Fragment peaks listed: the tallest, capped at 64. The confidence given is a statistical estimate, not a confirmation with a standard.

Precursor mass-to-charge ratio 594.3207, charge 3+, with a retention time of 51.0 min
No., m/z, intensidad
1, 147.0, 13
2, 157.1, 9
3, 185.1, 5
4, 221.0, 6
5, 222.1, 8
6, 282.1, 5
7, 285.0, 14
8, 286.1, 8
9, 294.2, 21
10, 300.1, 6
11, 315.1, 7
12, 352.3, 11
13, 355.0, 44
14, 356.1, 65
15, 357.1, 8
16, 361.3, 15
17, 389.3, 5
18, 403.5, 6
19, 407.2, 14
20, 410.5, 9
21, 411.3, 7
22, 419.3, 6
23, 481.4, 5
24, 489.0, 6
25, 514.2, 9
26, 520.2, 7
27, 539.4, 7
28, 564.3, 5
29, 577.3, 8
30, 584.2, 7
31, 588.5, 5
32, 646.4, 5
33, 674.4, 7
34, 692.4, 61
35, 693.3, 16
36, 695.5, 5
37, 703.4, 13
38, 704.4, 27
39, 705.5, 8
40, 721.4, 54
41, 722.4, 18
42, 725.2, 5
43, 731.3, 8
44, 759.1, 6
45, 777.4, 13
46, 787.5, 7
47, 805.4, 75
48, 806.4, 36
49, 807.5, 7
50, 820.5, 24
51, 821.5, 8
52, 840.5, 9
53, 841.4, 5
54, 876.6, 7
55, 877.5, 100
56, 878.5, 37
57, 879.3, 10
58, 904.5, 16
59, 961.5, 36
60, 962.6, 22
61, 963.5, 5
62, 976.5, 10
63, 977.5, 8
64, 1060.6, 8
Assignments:
147.0 y1 +K
294.2 y2 +F
721.4 y6
361.3 y6²⁺
820.5 y7 +V
877.5 y8 +G
976.5 y9 +V
489.0 y9²⁺
520.2 b4
577.3 b5 +G
692.4 b6 +D
805.4 b7 +I
904.5 b8 +V
961.5 b9 +G
481.4 b9²⁺
1060.6 b10 +V
703.4 y6-H2O
704.4 y6-NH3
674.4 b6-H2O
787.5 b7-H2O
777.4 a7
407.2 b3 or y3
693.3 b6 13C
705.5 y6-NH3 13C
722.4 y6 13C
806.4 b7 13C
821.5 y7 13C
878.5 y8 13C
962.6 b9 13C
977.5 y9 13C
Sequences that fit:
1. KYDIGDIVGVQGEIFK (99%)
Modifications: none
Intensity explained: 67%
From protein: Lysine--tRNA ligase (lysS, B8I5W4)
Species: Ruminiclostridium cellulolyticum
Neutral mass: 1779.940 Da

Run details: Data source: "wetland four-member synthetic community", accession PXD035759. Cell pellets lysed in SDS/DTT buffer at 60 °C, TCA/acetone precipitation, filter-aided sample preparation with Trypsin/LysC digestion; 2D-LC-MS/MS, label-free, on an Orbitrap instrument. Sample details: organism: Ruminiclostridium cellulolyticum + Desulfovibrio vulgaris + Methanospirillum hungatei + Methanosaeta concilii; strain: H10 + Hildenborough + JF-1 + GP6; material: cells (quad-culture cell pellet); medium: modified VM medium with 10 g/L cellulose. The protein sample was treated with trypsin for digestion. Spectra were acquired by HCD fragmentation; the instrument was LTQ Orbitrap Elite. Fragment m/z values are accurate only to about 0.5.